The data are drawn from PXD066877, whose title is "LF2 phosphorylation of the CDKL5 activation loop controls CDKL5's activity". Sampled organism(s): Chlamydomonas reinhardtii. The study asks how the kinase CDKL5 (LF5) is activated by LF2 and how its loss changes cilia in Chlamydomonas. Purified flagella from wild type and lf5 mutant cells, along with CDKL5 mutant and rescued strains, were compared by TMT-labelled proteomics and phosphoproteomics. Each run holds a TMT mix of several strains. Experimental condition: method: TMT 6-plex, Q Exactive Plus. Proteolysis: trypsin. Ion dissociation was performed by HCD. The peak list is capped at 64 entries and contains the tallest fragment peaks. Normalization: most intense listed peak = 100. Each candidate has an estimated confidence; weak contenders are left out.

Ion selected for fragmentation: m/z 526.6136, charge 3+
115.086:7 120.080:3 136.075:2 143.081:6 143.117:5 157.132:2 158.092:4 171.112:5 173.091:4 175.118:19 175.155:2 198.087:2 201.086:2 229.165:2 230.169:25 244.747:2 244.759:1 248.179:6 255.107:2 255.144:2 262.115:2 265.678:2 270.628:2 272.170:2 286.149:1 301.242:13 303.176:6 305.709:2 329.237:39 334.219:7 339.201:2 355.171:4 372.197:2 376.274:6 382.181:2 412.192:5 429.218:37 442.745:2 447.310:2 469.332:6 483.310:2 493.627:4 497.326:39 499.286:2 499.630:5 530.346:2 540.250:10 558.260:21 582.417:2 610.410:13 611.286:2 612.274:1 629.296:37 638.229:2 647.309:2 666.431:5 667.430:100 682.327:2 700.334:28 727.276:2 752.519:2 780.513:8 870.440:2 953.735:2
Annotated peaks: 667.430 (b5); 497.326 (b3); 329.237 (b1); 429.218 (y4-98); 629.296 (y6-98); 700.334 (y7-98); 230.169 (cleaved tag); 558.260 (y5-98); 175.118 (y1); 610.410 (b4); 301.242 (a1); 780.513 (b6); 115.086 (int. AA-28); 143.081 (int. AA); 469.332 (a3); 303.176 (y2); 143.117 (int. LG-28); 171.112 (int. LG); 173.091 (int. AE-28); 158.092 (y1-17); 372.197 (y3-98); 870.440 (y9-98); 339.201 (int. PALG); 752.519 (a6); 727.276 (y6); 201.086 (int. AE); 582.417 (a4); 638.229 (y5-18); 286.149 (y2-17)
Assignment: (+229.16)-VPALGLAAEGS(+79.97)QR
Certainty: 99%
Chemical formula: C62[13C]4H114N18[15N]O23P; Matched intensity: 82%; Backbone bonds with an ion: 8 of 12; Measured neutral mass: 1576.819 Da